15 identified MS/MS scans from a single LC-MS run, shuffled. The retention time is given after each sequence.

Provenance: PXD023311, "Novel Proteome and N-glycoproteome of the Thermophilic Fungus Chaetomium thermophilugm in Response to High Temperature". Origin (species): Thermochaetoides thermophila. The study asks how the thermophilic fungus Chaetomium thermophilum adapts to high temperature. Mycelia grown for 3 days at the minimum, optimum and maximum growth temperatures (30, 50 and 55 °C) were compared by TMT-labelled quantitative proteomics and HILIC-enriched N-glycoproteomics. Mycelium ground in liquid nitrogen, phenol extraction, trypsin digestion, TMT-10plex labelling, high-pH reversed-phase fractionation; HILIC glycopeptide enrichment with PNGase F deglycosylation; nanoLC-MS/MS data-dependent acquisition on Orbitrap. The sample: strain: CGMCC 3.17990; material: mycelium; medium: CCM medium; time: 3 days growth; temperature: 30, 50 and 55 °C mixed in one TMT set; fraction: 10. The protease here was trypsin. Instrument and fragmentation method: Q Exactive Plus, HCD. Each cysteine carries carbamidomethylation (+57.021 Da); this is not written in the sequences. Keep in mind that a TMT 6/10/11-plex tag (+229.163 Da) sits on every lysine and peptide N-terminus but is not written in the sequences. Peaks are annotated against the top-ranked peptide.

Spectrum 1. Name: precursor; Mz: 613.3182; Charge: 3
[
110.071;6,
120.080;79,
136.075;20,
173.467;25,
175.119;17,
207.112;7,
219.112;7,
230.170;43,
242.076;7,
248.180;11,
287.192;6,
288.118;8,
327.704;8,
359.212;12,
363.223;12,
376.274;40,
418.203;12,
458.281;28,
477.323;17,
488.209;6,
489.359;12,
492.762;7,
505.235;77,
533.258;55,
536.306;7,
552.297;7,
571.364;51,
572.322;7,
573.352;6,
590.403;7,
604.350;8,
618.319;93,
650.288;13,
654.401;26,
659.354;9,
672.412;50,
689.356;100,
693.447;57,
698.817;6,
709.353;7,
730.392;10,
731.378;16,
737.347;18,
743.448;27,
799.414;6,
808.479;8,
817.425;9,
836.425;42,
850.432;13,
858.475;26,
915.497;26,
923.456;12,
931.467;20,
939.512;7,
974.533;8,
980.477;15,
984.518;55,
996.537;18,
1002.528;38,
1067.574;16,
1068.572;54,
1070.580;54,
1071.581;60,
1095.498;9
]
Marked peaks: 120.080 = immonium F; 175.119 = y1; 219.112 = internal FA; 230.170 = cleaved tag; 288.118 = internal TAD; 359.212 = b1; 418.203 = y3; 458.281 = b2; 488.209 = y4-NH3; 505.235 = y4; 571.364 = b3; 618.319 = y5; 654.401 = b4-H2O; 672.412 = b4; 689.356 = y6; 743.448 = b5; 836.425 = y7; 858.475 = b6; 915.497 = b7; 923.456 = y8; 974.533 = a8; 980.477 = y9; 984.518 = b8-H2O; 1002.528 = b8; 1095.498 = y10
Putative peptide: EVLTADGSFAISNER (prob. 99%)
tR = 22.9 min

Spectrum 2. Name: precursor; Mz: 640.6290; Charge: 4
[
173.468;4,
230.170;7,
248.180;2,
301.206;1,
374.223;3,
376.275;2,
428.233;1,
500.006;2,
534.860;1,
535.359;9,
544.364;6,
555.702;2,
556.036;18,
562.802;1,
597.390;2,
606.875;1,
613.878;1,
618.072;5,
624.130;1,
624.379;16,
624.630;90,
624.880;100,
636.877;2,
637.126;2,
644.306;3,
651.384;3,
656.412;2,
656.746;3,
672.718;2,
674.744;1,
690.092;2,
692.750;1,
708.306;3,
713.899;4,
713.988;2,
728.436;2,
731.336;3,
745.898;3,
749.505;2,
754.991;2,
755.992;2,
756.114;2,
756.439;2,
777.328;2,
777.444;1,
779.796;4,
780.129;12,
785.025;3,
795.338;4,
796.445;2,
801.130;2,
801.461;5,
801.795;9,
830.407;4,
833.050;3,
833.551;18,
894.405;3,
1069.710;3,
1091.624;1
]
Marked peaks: 230.170 = cleaved tag; 376.275 = y1; 428.233 = b2-CH4SO; 500.006 = y8 3+; 535.359 = y6 2+; 544.364 = y3; 556.036 = y10 3+; 597.390 = internal PAAK; 618.072 = y12 3+; 624.630 = precursor-CH4SO 4+; 624.880 = precursor-CH4SO 4+ M+1; 644.306 = b4-CH4SO; 656.412 = y13 3+; 656.746 = y13 3+ M+1; 672.718 = b13 3+; 690.092 = y14 3+; 708.306 = b4; 713.988 = y7 2+; 728.436 = y15 3+; 731.336 = b5-CH4SO; 745.898 = b10 2+; 749.505 = y8 2+; 777.328 = b5-H2O; 785.025 = y9 2+; 795.338 = b5; 830.407 = b6-CH4SO; 833.551 = y10 2+; 894.405 = b6; 1069.710 = y6
Putative peptide: M[+15.9949]DTDSVPAAKPAKPAK (prob. 99%)
tR = 12.0 min

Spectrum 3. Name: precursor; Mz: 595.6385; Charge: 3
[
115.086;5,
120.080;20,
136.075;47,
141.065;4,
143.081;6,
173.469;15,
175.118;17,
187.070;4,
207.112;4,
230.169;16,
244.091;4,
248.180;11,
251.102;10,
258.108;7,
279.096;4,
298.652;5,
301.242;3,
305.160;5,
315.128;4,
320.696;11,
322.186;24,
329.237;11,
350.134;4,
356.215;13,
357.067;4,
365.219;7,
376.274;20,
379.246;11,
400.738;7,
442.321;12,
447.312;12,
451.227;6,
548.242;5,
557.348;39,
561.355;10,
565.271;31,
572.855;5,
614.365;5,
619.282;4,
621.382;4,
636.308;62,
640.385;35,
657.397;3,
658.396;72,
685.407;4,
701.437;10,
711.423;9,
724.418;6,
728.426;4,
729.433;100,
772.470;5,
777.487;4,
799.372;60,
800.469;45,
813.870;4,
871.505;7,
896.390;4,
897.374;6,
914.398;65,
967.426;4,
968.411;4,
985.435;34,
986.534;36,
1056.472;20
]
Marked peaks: 115.086 = internal AA-CO; 120.080 = immonium F; 136.075 = immonium Y; 143.081 = internal AA; 175.118 = y1; 187.070 = internal AD; 230.169 = cleaved tag; 244.091 = internal NE; 251.102 = internal DY-CO; 258.108 = internal AAD; 279.096 = internal DY; 301.242 = a1; 305.160 = y2-NH3; 315.128 = internal ANE; 322.186 = y2; 329.237 = b1; 350.134 = internal ADY; 442.321 = b2; 451.227 = y3; 548.242 = y4-NH3; 557.348 = b3; 565.271 = y4; 619.282 = y5-NH3; 636.308 = y5; 640.385 = b4-H2O; 658.396 = b4; 701.437 = a5; 711.423 = b5-H2O; 729.433 = b5; 772.470 = a6; 799.372 = y6; 800.469 = b6; 871.505 = b7; 896.390 = y7-H2O; 897.374 = y7-NH3; 914.398 = y7; 967.426 = y8-H2O; 968.411 = y8-NH3; 985.435 = y8; 986.534 = b8; 1056.472 = y9
Putative peptide: VLDTAAADYANEFR (prob. 99%)
tR = 28.2 min

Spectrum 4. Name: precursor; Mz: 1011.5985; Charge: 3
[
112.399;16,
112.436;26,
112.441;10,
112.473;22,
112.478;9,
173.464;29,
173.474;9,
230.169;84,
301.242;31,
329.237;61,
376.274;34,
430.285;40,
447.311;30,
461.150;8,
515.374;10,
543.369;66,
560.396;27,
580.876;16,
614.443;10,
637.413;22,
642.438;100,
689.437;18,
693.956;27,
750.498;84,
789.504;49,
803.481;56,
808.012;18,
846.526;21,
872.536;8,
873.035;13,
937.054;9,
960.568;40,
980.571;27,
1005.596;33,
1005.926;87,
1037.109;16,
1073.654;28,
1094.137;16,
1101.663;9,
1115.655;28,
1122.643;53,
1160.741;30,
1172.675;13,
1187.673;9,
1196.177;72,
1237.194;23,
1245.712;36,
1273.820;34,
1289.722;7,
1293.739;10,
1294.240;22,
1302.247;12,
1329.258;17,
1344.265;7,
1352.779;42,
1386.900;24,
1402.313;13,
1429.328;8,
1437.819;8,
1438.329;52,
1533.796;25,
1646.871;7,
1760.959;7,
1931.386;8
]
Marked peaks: 230.169 = cleaved tag; 301.242 = a1; 329.237 = b1; 376.274 = y1; 430.285 = b2; 447.311 = y2; 461.150 = internal SEED; 515.374 = a3; 543.369 = b3; 560.396 = y3; 580.876 = y6 2+; 614.443 = a4; 637.413 = y7 2+; 642.438 = b4; 689.437 = y4; 693.956 = y8 2+; 750.498 = y9 2+; 789.504 = b5; 803.481 = y5; 808.012 = y10 2+; 846.526 = b6; 872.536 = y11 2+; 873.035 = y11 2+ M+1; 937.054 = y12 2+; 960.568 = b7; 980.571 = y13 2+; 1005.596 = precursor-H2O 3+; 1005.926 = precursor-NH3 3+; 1037.109 = y14 2+; 1073.654 = b8; 1094.137 = y15 2+; 1115.655 = b16 2+; 1122.643 = y16 2+; 1160.741 = y6; 1172.675 = b17 2+; 1187.673 = y17-NH3 2+; 1196.177 = y17 2+; 1237.194 = b18 2+; 1245.712 = y18 2+; 1273.820 = y7; 1289.722 = b10; 1293.739 = b19 2+; 1294.240 = b19 2+ M+1; 1302.247 = y19 2+; 1329.258 = b20 2+; 1344.265 = y20-NH3 2+; 1352.779 = y20 2+; 1386.900 = y8; 1533.796 = b12; 1646.871 = b13
Putative peptide: VTLVFGNISEEDILLKNELAK (prob. 99%)
tR = 34.0 min

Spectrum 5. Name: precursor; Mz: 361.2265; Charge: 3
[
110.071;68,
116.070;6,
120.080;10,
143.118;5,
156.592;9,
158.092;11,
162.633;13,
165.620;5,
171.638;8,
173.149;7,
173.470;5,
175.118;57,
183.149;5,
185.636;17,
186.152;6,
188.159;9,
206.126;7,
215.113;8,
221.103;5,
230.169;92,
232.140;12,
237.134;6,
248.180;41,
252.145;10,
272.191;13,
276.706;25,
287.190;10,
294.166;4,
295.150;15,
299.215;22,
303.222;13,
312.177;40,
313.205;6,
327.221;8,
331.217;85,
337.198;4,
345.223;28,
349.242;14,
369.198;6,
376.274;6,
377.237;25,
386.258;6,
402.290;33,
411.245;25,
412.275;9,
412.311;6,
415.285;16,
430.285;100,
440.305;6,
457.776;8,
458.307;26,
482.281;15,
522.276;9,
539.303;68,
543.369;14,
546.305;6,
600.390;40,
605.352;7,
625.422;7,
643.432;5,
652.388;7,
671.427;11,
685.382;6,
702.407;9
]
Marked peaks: 110.071 = immonium H; 156.592 = y2 2+; 158.092 = y1-NH3; 175.118 = y1; 206.126 = y3 2+; 230.169 = cleaved tag; 237.134 = internal VH; 294.166 = y2-H2O; 295.150 = y2-NH3; 303.222 = a1; 312.177 = y2; 331.217 = b1; 402.290 = a2; 411.245 = y3; 412.275 = b2-H2O; 430.285 = b2; 482.281 = y4; 522.276 = y5-NH3; 539.303 = y5; 543.369 = b3; 600.390 = b4; 643.432 = a5; 652.388 = y6; 671.427 = b5
Putative peptide: TVLGAVHR (prob. 99%)
tR = 12.0 min

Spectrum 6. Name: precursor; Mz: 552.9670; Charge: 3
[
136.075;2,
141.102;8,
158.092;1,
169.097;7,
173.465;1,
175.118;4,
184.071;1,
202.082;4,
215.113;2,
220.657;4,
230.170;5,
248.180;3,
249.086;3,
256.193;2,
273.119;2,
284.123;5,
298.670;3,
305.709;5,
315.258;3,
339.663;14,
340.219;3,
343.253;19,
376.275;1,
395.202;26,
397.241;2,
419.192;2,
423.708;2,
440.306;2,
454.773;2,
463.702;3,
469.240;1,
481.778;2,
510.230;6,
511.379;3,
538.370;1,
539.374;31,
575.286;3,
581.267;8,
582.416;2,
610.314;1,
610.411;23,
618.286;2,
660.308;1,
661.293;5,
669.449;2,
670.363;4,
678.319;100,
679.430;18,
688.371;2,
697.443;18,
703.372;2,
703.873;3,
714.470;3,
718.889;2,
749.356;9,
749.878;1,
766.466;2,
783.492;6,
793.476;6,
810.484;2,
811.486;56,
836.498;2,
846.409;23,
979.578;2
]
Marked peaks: 136.075 = immonium Y; 141.102 = internal PA-CO; 158.092 = y1-NH3; 169.097 = internal PA; 175.118 = y1; 184.071 = internal SN-H2O; 202.082 = internal SN; 215.113 = y2-NH3; 230.170 = cleaved tag; 273.119 = internal ASN; 284.123 = internal PAD; 315.258 = a1; 339.663 = y6 2+; 343.253 = b1; 395.202 = y3; 423.708 = y8 2+; 440.306 = b2; 469.240 = internal PVASN; 510.230 = y4; 511.379 = a3; 539.374 = b3; 581.267 = y5; 582.416 = a4; 610.411 = b4; 660.308 = y6-H2O; 661.293 = y6-NH3; 669.449 = a5; 678.319 = y6; 679.430 = b5-H2O; 697.443 = b5; 749.356 = y7; 783.492 = a6; 793.476 = b6-H2O; 811.486 = b6; 846.409 = y8; 979.578 = b8
Putative peptide: LPVASNPAPADYGR (prob. 99%)
tR = 18.5 min

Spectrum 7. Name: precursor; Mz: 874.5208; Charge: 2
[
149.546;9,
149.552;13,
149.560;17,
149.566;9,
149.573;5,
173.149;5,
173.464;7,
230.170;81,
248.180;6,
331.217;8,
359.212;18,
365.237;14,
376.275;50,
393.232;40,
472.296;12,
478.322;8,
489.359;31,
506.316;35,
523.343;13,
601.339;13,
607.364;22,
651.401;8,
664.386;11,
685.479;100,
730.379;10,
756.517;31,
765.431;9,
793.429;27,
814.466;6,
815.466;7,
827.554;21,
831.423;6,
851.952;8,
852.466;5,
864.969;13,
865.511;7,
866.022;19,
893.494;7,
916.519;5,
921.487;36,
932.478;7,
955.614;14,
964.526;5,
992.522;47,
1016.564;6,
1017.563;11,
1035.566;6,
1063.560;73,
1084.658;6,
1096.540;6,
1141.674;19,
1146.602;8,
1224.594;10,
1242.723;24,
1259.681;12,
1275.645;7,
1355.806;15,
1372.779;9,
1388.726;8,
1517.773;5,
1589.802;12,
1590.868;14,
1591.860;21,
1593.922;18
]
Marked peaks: 230.170 = cleaved tag; 365.237 = a1; 376.275 = y1; 393.232 = b1; 478.322 = a2; 489.359 = y2; 506.316 = b2; 607.364 = b3; 664.386 = b4; 685.479 = y4; 756.517 = y5; 765.431 = a5; 793.429 = b5; 827.554 = y6; 865.511 = precursor-H2O 2+; 893.494 = a6; 921.487 = b6; 955.614 = y7; 964.526 = a7; 992.522 = b7; 1035.566 = a8; 1063.560 = b8; 1084.658 = y8; 1141.674 = y9; 1242.723 = y10; 1259.681 = b10; 1355.806 = y11
Putative peptide: YLTGEQAAPVLK (prob. 99%)
Likely interfering peptide: ELEETTYQFK (2+, m/z 873.47): 472.296 = b2; 523.343 = y2; 601.339 = b3; 651.401 = y3; 730.379 = b4; 814.466 = y4; 831.423 = b5; 932.478 = b6; 1016.564 = y6
tR = 22.6 min

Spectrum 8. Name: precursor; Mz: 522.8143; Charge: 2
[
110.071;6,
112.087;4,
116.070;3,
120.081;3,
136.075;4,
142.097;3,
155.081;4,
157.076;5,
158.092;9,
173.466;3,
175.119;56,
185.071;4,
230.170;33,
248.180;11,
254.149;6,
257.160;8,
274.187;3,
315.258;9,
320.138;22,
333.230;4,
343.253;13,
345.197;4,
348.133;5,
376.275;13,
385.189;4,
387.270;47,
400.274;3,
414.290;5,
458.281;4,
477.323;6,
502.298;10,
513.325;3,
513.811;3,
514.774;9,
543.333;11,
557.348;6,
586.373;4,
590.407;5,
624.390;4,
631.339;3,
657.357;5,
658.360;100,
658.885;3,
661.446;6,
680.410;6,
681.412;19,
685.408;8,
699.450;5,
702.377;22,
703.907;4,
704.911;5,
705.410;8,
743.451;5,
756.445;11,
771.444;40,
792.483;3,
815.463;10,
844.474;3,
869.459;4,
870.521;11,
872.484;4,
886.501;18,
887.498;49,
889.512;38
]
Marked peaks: 112.087 = immonium R-NH3; 158.092 = y1-NH3; 175.119 = y1; 230.170 = cleaved tag; 257.160 = y2-NH3; 274.187 = y2; 315.258 = a1; 343.253 = b1; 387.270 = y3; 414.290 = b2; 502.298 = y4; 513.811 = precursor-H2O 2+; 543.333 = b3; 631.339 = y5; 658.360 = b4; 702.377 = y6; 743.451 = a5; 771.444 = b5
Putative peptide: IAEDIVR (prob. 99%)
tR = 18.6 min

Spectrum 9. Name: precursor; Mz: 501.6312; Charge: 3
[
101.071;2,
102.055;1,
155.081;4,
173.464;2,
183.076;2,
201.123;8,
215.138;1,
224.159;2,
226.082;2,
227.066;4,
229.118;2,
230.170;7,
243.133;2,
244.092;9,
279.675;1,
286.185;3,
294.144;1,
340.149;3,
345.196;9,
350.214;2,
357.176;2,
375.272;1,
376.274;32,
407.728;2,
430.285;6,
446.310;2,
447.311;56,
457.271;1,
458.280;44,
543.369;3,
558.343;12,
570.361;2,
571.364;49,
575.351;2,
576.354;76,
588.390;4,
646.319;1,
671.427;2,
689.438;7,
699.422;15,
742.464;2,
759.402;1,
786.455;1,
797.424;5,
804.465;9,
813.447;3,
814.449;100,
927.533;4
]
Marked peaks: 101.071 = immonium Q; 102.055 = immonium E; 201.123 = internal DI-CO; 215.138 = internal IE-CO; 224.159 = y2 2+; 229.118 = internal DI; 230.170 = cleaved tag; 243.133 = internal IE; 244.092 = internal QD; 279.675 = y3-H2O 2+; 345.196 = b1; 357.176 = internal LQD; 376.274 = y1; 430.285 = a2; 447.311 = y2; 458.280 = b2; 543.369 = a3; 558.343 = y3-H2O; 571.364 = b3; 576.354 = y3; 671.427 = y4-H2O; 689.438 = y4; 699.422 = b4; 786.455 = y5-H2O; 797.424 = b5-NH3; 804.465 = y5; 814.449 = b5; 927.533 = b6
Putative peptide: DILQDIEAK (prob. 99%)
tR = 29.1 min

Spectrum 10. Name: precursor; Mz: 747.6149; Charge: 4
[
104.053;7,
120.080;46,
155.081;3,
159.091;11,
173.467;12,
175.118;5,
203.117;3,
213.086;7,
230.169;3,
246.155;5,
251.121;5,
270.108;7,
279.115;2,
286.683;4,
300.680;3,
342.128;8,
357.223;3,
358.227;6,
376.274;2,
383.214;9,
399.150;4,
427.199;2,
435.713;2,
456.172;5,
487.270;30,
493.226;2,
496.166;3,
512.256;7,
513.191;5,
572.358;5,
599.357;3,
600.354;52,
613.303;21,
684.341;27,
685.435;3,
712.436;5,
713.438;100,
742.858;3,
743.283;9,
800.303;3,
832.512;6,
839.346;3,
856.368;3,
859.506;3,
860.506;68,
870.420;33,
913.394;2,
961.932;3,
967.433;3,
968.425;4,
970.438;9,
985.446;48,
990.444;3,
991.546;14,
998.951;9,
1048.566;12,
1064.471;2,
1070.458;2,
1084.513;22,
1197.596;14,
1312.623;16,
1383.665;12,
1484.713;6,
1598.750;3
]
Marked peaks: 104.053 = immonium M; 120.080 = immonium F; 155.081 = internal GP; 159.091 = immonium W; 175.118 = y1; 213.086 = internal PD; 230.169 = cleaved tag; 246.155 = y2; 251.121 = internal FM-CO; 270.108 = internal GPD; 279.115 = internal FM; 342.128 = internal PDE; 358.227 = b1; 383.214 = y3; 399.150 = internal GPDE; 427.199 = y7-NH3 2+; 435.713 = y7 2+; 456.172 = internal PDEN; 487.270 = b2; 493.226 = y8 2+; 512.256 = y4; 572.358 = a3; 600.354 = b3; 613.303 = y5; 684.341 = y6; 713.438 = b4; 742.858 = y13 2+; 832.512 = a5; 860.506 = b5; 870.420 = y7; 913.394 = y16-NH3 2+; 961.932 = y17-NH3 2+; 967.433 = y8-H2O; 968.425 = y8-NH3; 970.438 = y17 2+; 985.446 = y8; 990.444 = y18-NH3 2+; 991.546 = b6; 998.951 = y18 2+; 1048.566 = b7; 1064.471 = y19 2+; 1084.513 = y9; 1197.596 = y10; 1312.623 = y11; 1383.665 = y12; 1484.713 = y13; 1598.750 = y14
Putative peptide: QEILFMGPDENTADLVDWATEHAR (prob. 99%)
tR = 33.4 min

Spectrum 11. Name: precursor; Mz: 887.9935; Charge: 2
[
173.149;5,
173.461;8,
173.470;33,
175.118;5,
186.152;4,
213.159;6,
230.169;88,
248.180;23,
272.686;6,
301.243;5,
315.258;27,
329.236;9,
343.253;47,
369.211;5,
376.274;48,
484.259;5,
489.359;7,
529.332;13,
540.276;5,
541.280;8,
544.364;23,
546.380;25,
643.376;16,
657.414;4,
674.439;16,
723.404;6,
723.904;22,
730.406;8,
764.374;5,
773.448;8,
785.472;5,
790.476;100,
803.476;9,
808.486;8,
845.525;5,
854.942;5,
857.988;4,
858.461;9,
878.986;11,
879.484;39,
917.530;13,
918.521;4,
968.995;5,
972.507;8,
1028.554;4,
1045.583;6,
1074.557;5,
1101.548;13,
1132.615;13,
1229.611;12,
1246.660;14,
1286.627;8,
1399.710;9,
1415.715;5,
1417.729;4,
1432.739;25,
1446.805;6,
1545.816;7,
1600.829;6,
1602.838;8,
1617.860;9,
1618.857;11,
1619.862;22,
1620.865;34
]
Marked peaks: 230.169 = cleaved tag; 315.258 = a1; 343.253 = b1; 376.274 = y1; 489.359 = y2; 529.332 = b2; 546.380 = y3; 643.376 = b3; 657.414 = y4-NH3; 674.439 = y4; 730.406 = b4; 785.472 = y5-H2O; 803.476 = y5; 858.461 = b5; 878.986 = precursor-H2O 2+; 879.484 = precursor-NH3 2+; 917.530 = y6; 972.507 = b6; 1028.554 = y7-NH3; 1045.583 = y7; 1101.548 = b7; 1132.615 = y8; 1229.611 = b8; 1246.660 = y9; 1286.627 = b9; 1399.710 = b10; 1415.715 = y10-NH3; 1432.739 = y10
Putative peptide: IWNSQNEQGIK (prob. 99%)
tR = 21.2 min

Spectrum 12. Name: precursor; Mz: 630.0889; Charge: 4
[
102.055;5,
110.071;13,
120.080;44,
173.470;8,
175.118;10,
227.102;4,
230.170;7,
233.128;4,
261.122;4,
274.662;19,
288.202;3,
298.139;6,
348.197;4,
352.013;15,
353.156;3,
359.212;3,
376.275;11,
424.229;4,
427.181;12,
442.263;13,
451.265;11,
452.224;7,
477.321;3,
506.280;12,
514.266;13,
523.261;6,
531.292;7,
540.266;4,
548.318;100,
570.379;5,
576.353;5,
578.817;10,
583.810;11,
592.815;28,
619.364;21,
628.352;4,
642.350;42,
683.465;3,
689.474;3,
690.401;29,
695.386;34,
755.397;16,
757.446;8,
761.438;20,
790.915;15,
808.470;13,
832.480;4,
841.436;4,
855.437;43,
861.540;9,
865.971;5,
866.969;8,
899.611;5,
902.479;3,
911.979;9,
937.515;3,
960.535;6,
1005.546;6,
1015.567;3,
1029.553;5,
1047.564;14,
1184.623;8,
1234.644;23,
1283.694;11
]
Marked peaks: 102.055 = immonium E; 110.071 = immonium H; 120.080 = immonium F; 175.118 = y1; 227.102 = internal PE; 230.170 = cleaved tag; 233.128 = internal PY-CO; 261.122 = internal PY; 274.662 = y4 2+; 288.202 = y2; 298.139 = internal PEA; 348.197 = y5 2+; 353.156 = internal GASH; 359.212 = b1; 427.181 = internal PEAE; 451.265 = y3; 506.280 = b2; 531.292 = y4-NH3; 540.266 = internal PEAEL; 548.318 = y4; 583.810 = b10-H2O 2+; 592.815 = b10 2+; 619.364 = b3; 642.350 = b11 2+; 690.401 = b4; 695.386 = y5; 755.397 = b13 2+; 761.438 = b5; 790.915 = b14 2+; 808.470 = y6; 832.480 = b6; 855.437 = b15 2+; 911.979 = b16 2+; 937.515 = y7; 960.535 = b8; 1029.553 = b9-H2O; 1047.564 = b9; 1184.623 = b10; 1234.644 = y10; 1283.694 = b11
Putative peptide: EFLAAAGASHVPEAELFPYLR (prob. 99%)
tR = 32.4 min

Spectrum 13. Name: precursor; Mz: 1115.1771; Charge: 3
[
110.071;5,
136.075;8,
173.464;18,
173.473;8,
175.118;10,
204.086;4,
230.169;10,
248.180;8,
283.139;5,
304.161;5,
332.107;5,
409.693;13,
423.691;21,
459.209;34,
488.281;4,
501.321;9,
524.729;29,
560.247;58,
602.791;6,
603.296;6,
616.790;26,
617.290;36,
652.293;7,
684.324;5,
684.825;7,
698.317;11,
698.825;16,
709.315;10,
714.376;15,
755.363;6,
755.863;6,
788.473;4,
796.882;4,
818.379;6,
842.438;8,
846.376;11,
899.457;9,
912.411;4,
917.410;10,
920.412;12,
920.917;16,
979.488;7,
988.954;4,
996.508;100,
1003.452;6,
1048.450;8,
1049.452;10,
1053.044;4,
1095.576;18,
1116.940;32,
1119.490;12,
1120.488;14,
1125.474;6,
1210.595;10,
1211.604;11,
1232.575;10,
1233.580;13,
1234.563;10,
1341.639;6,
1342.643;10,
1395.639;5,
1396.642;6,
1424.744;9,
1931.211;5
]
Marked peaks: 110.071 = immonium H; 136.075 = immonium Y; 175.118 = y1; 230.169 = cleaved tag; 283.139 = internal PGGA; 304.161 = y2; 332.107 = internal TDD; 423.691 = b5 2+; 459.209 = b6 2+; 488.281 = y4; 524.729 = b7 2+; 560.247 = b8 2+; 616.790 = b9 2+; 617.290 = b9 2+ M+1; 652.293 = b3; 698.317 = b10 2+; 698.825 = b10 2+ M+1; 709.315 = b4; 714.376 = y6; 818.379 = a5; 842.438 = y8; 846.376 = b5; 899.457 = y9; 917.410 = b6; 920.412 = b14 2+; 920.917 = b14 2+ M+1; 979.488 = y10-NH3; 996.508 = y10; 1048.450 = b7; 1095.576 = y11; 1119.490 = b8; 1120.488 = b8 M+1; 1210.595 = y12; 1211.604 = y12 M+1; 1232.575 = b9; 1233.580 = b9 M+1; 1341.639 = y13; 1342.643 = y13 M+1; 1395.639 = b10; 1396.642 = b10 M+1
Putative peptide: DFCGHAMALYLTDDYMDVPGGAPEAIER (prob. 99%)
tR = 31.4 min

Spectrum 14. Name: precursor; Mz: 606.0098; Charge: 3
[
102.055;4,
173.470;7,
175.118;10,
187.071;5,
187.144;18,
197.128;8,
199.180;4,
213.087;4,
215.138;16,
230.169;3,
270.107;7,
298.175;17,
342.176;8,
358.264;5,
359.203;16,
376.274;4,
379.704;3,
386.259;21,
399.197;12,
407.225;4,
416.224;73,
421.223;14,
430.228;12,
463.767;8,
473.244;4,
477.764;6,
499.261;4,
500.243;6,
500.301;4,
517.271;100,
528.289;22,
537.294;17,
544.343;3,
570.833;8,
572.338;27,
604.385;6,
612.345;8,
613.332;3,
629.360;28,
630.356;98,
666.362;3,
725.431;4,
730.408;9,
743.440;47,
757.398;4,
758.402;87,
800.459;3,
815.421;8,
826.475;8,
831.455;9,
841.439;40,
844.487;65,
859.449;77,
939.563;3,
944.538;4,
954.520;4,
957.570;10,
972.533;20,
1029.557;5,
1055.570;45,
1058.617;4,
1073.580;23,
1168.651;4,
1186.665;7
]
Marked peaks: 102.055 = immonium E; 175.118 = y1; 187.071 = internal GE; 187.144 = internal TL-CO; 197.128 = internal TL-H2O; 215.138 = internal TL; 230.169 = cleaved tag; 342.176 = y3-NH3; 358.264 = a2; 359.203 = y3; 386.259 = b2; 399.197 = y4-NH3; 416.224 = y4; 499.261 = y5-H2O; 500.243 = y5-NH3; 517.271 = y5; 544.343 = a3; 572.338 = b3; 612.345 = y6-H2O; 613.332 = y6-NH3; 629.360 = b4; 630.356 = y6; 725.431 = y7-H2O; 730.408 = a5; 743.440 = y7; 758.402 = b5; 826.475 = y8-H2O; 831.455 = a6; 841.439 = b6-H2O; 844.487 = y8; 859.449 = b6; 939.563 = y9-H2O; 944.538 = a7; 954.520 = b7-H2O; 957.570 = y9; 972.533 = b7; 1055.570 = b8-H2O; 1058.617 = y10; 1073.580 = b8; 1168.651 = b9-H2O; 1186.665 = b9
Putative peptide: GVWGETLTLLTGPSR (prob. 99%)
tR = 33.9 min

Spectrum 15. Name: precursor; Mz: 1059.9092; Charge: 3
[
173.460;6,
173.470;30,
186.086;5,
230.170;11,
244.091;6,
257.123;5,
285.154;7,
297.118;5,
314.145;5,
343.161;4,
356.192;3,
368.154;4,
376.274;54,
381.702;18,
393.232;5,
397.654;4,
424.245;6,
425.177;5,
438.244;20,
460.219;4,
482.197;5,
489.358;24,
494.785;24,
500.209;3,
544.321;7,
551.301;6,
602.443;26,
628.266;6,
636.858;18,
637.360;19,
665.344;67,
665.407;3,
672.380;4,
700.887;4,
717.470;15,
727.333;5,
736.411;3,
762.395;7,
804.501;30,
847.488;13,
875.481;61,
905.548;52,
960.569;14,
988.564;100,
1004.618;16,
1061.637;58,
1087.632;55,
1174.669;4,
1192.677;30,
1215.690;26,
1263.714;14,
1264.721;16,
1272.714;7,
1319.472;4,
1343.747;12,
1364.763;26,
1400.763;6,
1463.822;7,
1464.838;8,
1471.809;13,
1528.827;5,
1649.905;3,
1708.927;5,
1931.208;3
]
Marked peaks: 186.086 = internal QG; 230.170 = cleaved tag; 244.091 = internal GGE; 257.123 = internal QGA; 285.154 = internal VQG; 314.145 = internal QGAG; 343.161 = internal GGEV; 356.192 = internal VQGA; 376.274 = y1; 393.232 = b1; 489.358 = y2; 551.301 = b3; 602.443 = y3; 665.344 = b4; 717.470 = y4; 762.395 = b5; 804.501 = y5; 847.488 = a6; 875.481 = b6; 905.548 = y6; 960.569 = a7; 988.564 = b7; 1004.618 = y7; 1061.637 = y8; 1087.632 = b8; 1174.669 = y9-H2O; 1192.677 = y9; 1215.690 = b9; 1263.714 = y10; 1264.721 = y10 M+1; 1272.714 = b10; 1343.747 = b11; 1364.763 = y11; 1400.763 = b12; 1463.822 = y12; 1471.809 = b13; 1528.827 = b14; 1649.905 = y14
Putative peptide: YGTNPLIVQGAGAGGEVTAMGVTSDLLK (prob. 99%)
tR = 33.1 min